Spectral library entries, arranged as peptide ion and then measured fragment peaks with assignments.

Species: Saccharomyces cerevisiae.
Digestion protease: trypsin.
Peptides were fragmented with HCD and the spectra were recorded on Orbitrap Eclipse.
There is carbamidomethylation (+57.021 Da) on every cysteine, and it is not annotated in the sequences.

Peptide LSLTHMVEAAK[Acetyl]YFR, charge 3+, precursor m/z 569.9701
#1 173.129: I = 34 a2
#2 175.120: I = 22 y1
#3 181.564: I = 11
#4 193.109: I = 6
#5 201.124: I = 26 b2
#6 239.115: I = 19 internal TH
#7 242.151: I = 7 internal AK[Acetyl]
#8 269.108: I = 15 internal HM
#9 305.162: I = 6 y2-NH3
#10 306.182: I = 5
#11 322.188: I = 30 y2
#12 328.183: I = 15 y4++
#13 352.199: I = 15 internal LTH
#14 363.701: I = 9 y5++
#15 368.176: I = 5 internal HMV
#16 370.155: I = 14 internal THM
#17 377.719: I = 12
#18 411.237: I = 10
#19 421.221: I = 9
#20 439.231: I = 20 internal SLTH
#21 454.975: I = 9
#22 468.225: I = 7 y3-NH3
#23 469.225: I = 9 internal THMV
#24 483.241: I = 10 internal LTHM
#25 485.252: I = 100 y3
#26 494.273: I = 5
#27 524.321: I = 7 a5
#28 534.305: I = 7 b5-H2O
#29 542.278: I = 7
#30 552.316: I = 18 b5
#31 582.308: I = 8
#32 598.267: I = 5
#33 598.335: I = 9
#34 607.358: I = 5
#35 638.324: I = 9
#36 641.346: I = 5
#37 647.326: I = 48 y10++
#38 655.358: I = 85 y4
#39 665.345: I = 6 b6-H2O
#40 669.341: I = 14
#41 683.356: I = 27 b6
#42 688.845: I = 5 y11-H2O++
#43 697.850: I = 19 y11++
#44 711.351: I = 8
#45 726.395: I = 78 y5
#46 754.393: I = 13 y12++
#47 754.893: I = 15 y12++ isotope
#48 782.422: I = 18 b7
#49 788.902: I = 12 y13-H2O++
#50 789.404: I = 15 y13-H2O++ isotope
#51 797.432: I = 74 y6
#52 797.908: I = 65 y13++
#53 798.413: I = 75 y13++ isotope
#54 869.420: I = 12
#55 908.464: I = 8 y7-H2O
#56 911.467: I = 28 b8
#57 926.475: I = 93 y7
#58 982.505: I = 17 b9
#59 1025.543: I = 90 y8
#60 1053.542: I = 12 b10
#61 1070.568: I = 13
#62 1138.574: I = 6 y9-H2O
#63 1156.584: I = 74 y9
#64 1293.644: I = 10 y10
Match probability: 99%